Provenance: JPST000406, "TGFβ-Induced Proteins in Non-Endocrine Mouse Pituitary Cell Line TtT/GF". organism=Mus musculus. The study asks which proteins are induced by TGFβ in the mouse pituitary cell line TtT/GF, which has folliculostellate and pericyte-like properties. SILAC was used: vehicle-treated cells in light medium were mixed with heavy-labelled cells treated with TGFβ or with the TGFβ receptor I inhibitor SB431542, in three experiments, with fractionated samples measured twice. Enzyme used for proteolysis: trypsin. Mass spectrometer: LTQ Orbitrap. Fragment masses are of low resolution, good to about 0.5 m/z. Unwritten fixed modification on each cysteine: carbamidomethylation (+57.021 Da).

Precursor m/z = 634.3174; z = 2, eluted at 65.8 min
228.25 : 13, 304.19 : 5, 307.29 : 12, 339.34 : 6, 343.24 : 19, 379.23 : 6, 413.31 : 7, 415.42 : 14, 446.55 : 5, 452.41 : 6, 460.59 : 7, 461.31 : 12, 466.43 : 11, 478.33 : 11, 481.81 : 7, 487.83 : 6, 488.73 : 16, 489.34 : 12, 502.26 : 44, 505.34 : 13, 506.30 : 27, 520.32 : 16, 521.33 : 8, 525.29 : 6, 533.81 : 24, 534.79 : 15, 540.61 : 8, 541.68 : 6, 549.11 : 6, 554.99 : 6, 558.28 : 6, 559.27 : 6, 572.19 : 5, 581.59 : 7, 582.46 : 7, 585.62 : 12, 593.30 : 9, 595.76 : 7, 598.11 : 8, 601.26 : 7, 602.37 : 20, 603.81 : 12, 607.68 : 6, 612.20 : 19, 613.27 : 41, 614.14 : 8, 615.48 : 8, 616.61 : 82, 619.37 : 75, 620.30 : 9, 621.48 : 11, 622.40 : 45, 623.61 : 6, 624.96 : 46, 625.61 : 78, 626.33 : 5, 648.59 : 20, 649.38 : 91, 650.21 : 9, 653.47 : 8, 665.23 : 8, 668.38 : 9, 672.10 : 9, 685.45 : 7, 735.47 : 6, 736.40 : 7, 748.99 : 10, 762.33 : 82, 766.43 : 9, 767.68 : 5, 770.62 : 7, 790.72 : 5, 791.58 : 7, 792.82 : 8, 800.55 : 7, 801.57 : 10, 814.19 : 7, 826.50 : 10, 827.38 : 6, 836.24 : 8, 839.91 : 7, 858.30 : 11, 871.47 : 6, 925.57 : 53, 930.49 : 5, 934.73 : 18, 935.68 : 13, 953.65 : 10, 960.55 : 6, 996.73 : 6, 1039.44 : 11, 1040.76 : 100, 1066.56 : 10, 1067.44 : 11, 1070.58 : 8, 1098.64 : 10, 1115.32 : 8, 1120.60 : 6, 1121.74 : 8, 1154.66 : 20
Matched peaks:
y3 +FDK(+6): 415.42
y4 +S: 502.26
y5 +F: 649.38
y6 +I: 762.33
y7 +Y: 925.57
y8 +D: 1040.76
y9 +N: 1154.66
b2 +LN: 228.25
b3 +D: 343.24
b4 +Y: 506.30
b5 +I: 619.37
b6 +F: 766.43
b4-NH3: 489.34
b5-NH3: 602.37
b9-NH3: 1098.64
a4: 478.33
p-H2O²⁺: 625.61
b5+i: 620.30
y5+i: 650.21
Likeliest peptide: LNDYIFSFDK(+6) (almost certain)
Elemental formula: C54[13C]6H84N12O18
Matched intensity: 44%
Cleavages seen: 7 of 9
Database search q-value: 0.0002
Source protein: Arginine--tRNA ligase, cytoplasmic (Rars1, Q9D0I9)
Protein positions: 513-522
Measured neutral mass: 1266.620 Da
Order taken from the database: F8-K10